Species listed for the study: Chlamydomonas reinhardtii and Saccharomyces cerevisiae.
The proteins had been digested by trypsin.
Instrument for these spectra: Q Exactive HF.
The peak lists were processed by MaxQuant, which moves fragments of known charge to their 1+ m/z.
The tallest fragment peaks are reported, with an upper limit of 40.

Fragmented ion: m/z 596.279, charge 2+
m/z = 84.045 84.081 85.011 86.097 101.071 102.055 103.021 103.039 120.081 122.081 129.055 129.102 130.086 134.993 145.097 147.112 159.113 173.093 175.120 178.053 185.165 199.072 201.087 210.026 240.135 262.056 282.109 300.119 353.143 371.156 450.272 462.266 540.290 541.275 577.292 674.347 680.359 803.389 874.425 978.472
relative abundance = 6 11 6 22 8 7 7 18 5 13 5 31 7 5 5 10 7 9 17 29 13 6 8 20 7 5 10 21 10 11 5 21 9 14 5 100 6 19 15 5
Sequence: ESTAEPDSLSR (confident, 99%)
Chemical formula: C47H78N14O22; Matched intensity: 51%; Source protein: Nucleus-vacuole junction protein 1 (NVJ1, P38881); Measured neutral mass: 1190.543 Da
Annotation: 674.347 = y6; 86.097 = L/I immonium; 300.119 = b3-H2O; 462.266 = y4; 803.389 = y7; 175.120 = y1; 874.425 = y8; 371.156 = b4-H2O; 173.093 = int(TA); 201.087 = int(AE); 102.055 = a1; 84.045 = E-H2O immonium; 199.072 = b2-H2O; 577.292 = y5; 145.097 = int(TA-CO)